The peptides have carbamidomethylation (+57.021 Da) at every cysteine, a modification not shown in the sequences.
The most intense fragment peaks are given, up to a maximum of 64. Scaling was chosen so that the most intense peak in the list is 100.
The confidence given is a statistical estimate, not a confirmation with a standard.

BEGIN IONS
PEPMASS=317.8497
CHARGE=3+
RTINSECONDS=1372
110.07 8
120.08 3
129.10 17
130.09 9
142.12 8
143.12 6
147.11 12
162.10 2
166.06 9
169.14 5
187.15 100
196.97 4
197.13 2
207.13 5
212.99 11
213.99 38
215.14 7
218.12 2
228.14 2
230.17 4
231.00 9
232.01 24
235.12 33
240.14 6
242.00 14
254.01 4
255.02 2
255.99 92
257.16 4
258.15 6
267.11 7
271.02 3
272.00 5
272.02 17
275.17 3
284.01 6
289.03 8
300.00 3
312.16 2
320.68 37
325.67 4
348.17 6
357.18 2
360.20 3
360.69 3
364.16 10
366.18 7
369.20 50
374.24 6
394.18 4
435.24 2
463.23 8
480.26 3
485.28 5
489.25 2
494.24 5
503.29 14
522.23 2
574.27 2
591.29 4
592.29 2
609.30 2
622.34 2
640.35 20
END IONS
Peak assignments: y1 +K = 147.11; y2 +Q = 275.17; y3 +V = 374.24; y4 +E = 503.29; y5 +H = 640.35; y5 2+ = 320.68; y6 2+ +P = 369.20; b2 +TI = 215.14; y1-H2O = 129.10; y1-NH3 = 130.09; y2-H2O = 257.16; y2-NH3 = 258.15; y4-H2O = 485.28; y5-H2O = 622.34; y5-NH3 2+ = 312.16; y6-H2O 2+ = 360.20; y6-NH3 2+ = 360.69; b2-H2O = 197.13; a2 = 187.15; internal PH-CO = 207.13; internal VQ = 228.14; internal PH = 235.12; internal HE = 267.11; internal HEV-H2O = 348.17; internal EVQ = 357.18; internal PHE = 364.16; internal HEV = 366.18; internal PHEV = 463.23; internal HEVQ = 494.24; internal PHEVQ = 591.29; H immonium = 110.07
Candidates:
#1 TIPHEVQK, probability 99%
Formula: C42H70N12O13
Calculated monoisotopic mass: 950.5185 Da
Precursor error: +9.2 ppm
Matched intensity: 56%
Cleavages seen: 6 of 7
Precursor neutral mass: 950.527 Da

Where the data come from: Sample from Homo sapiens. The spectra were recorded with HCD fragmentation.